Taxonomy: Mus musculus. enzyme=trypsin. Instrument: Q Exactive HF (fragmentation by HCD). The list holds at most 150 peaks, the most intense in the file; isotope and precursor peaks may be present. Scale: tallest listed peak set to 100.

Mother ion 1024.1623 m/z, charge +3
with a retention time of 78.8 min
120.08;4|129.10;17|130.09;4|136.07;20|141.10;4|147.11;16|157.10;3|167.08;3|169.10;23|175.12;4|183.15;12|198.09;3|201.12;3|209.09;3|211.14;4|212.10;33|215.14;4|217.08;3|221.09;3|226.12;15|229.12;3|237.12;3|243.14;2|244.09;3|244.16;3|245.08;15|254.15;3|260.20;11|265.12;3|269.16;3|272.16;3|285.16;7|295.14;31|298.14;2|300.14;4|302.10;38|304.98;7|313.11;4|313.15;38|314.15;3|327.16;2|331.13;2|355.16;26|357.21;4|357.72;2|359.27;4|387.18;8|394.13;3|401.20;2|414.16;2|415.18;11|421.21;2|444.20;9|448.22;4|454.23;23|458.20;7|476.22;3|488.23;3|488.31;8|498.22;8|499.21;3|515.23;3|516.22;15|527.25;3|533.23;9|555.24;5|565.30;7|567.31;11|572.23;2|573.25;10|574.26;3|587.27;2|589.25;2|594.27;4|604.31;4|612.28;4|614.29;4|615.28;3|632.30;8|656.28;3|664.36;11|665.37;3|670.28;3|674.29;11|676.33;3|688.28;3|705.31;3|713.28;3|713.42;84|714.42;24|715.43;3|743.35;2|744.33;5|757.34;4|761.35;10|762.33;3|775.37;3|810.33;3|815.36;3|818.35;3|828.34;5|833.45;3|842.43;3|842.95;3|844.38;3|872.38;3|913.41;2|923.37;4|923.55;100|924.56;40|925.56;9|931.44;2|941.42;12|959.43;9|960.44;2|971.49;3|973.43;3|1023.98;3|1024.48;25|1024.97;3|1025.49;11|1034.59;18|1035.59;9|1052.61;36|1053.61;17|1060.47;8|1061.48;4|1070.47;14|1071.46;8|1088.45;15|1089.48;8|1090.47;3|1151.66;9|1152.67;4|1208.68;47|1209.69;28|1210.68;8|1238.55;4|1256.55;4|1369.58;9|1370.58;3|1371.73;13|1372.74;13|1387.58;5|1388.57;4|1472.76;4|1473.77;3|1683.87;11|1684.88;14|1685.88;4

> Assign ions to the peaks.
129.10 (y(1)-H2O), 130.09 (y(1)-NH3), 136.07 (immonium Y), 141.10 (int. PA-CO), 147.11 (y(1)), 157.10 (int. GV), 169.10 (int. PA), 183.15 (int. PL-CO), 201.12 (int. VE-CO), 211.14 (int. PL), 212.10 (int. PN), 215.14 (int. LT), 217.08 (a(2)), 221.09 (int. YG), 226.12 (int. PQ), 229.12 (int. VE), 237.12 (int. TY-CO), 243.14 (int. LE), 245.08 (b(2)), 254.15 (int. GLT-H2O), 260.20 (y(2)), 265.12 (int. TY), 272.16 (int. GLT), 295.14 (int. PNT-H2O), 298.14 (int. EPA), 300.14 (int. PAM), 302.10 (b(3)), 313.15 (int. PNT), 314.15 (int. PNT 13C), 331.13 (int. TN[Deamidated]GG), 355.16 (int. PQE), 357.21 (y(6)++), 357.72 (y(6)++ 13C), 359.27 (y(3)), 387.18 (a(4)), 401.20 (int. EGLT), 415.18 (b(4)), 421.21 (int. TYGV), 454.23 (int. PQEV), 476.22 (int. PNTY), 488.31 (y(4)), 498.22 (b(5)-H2O), 516.22 (b(5)), 533.23 (int. PNTYG), 565.30 (int. PLPQE), 567.31 (int. PQEVL), 612.28 (int. PAMPNT), 632.30 (int. PNTYGV), 664.36 (int. PLPQEV), 665.37 (int. PLPQEV 13C), 670.28 (b(7)-H2O), 688.28 (b(7)), 713.42 (y(6)), 714.42 (y(6) 13C), 715.43 (y(6) 13C2), 828.34 (b(9)-H2O), 833.45 (y(15)-H2O++), 842.43 (y(15)++), 923.55 (y(8)), 924.56 (y(8) 13C), 925.56 (y(8) 13C2), 941.42 (b(10)-H2O), 959.43 (b(10)), 960.44 (b(10) 13C), 1034.59 (y(9)-H2O), 1035.59 (y(9)-H2O 13C), 1052.61 (y(9)), 1053.61 (y(9) 13C), 1060.47 (a(11)), 1061.48 (a(11) 13C), 1070.47 (b(11)-H2O), 1071.46 (b(11)-NH3), 1088.45 (b(11)), 1151.66 (y(10)), 1152.67 (y(10) 13C), 1208.68 (y(11)), 1209.69 (y(11) 13C), 1238.55 (b(13)-H2O), 1256.55 (b(13)), 1369.58 (b(14)-H2O), 1370.58 (b(14)-H2O 13C), 1371.73 (y(12)), 1372.74 (y(12) 13C), 1387.58 (b(14)), 1472.76 (y(13)), 1473.77 (y(13) 13C), 1683.87 (y(15)), 1684.88 (y(15) 13C), 1685.88 (y(15) 13C2)

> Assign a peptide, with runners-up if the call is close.
#1 DEGLTN[Deamidated]GGTLEPAMPNTYGVEPLPQEVLK, probability 0.95

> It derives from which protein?
DNA replication licensing factor MCM2 (Mcm2, P97310), residues 693 to 721.